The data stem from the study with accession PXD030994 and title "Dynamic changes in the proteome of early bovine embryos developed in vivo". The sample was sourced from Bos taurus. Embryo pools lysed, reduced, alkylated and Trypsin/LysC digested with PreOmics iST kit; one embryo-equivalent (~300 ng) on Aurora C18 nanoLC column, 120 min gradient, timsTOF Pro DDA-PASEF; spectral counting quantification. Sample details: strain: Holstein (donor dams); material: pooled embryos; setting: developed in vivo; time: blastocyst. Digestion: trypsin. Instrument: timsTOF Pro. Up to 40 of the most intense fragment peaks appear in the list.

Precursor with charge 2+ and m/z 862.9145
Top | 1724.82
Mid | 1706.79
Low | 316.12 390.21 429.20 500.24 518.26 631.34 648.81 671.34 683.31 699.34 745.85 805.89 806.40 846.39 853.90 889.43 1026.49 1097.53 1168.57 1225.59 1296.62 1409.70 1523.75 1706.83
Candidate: NSNLAGAAHEELQQSR - 99%
Mods: none; Elemental formula: C69H113N25O27; Matched intensity: 89%; Bonds covered: 12 of 15; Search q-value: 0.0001; Source protein: Prelamin-A/C (LMNA, A0AAA9SIS5); Residues: 281-296; Protein's organism: Bos taurus
Annotated peaks:
316.12 → b3+
390.21 → y3+
429.20 → b4+
500.24 → b5+
518.26 → y4+
631.34 → y5+
648.81 → y12++
671.34 → a8+
699.34 → b8+
805.89 → y15++
806.40 → y15++ isotope
853.90 → p-H2O++
889.43 → y7+
1026.49 → y8+
1097.53 → y9+
1168.57 → y10+
1225.59 → y11+
1296.62 → y12+
1409.70 → y13+
1523.75 → y14+
1724.82 → p+